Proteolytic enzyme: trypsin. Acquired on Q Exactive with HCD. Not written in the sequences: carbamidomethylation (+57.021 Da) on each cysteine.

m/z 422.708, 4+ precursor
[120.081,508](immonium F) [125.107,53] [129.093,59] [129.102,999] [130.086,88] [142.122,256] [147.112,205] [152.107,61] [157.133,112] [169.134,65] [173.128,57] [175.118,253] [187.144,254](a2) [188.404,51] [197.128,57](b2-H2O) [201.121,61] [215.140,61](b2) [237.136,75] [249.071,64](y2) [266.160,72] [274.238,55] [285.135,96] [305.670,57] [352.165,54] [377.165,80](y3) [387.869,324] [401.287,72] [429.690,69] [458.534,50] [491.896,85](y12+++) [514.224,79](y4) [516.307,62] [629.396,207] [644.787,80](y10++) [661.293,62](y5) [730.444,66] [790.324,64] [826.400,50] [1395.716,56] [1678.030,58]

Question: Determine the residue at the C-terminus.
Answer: Aspartate, symbol D.

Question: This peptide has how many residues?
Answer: Peptide length = 14 residues.

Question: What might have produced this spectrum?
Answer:
* LTGKDVHFEFHKDD (99%)

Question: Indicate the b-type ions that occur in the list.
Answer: b2.

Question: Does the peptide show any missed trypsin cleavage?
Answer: Count: 2. Location: after K4 and K12.

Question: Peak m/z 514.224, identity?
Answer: It is y4 at m/z 514.224: the last 4 residues (HKDD), charge 1+.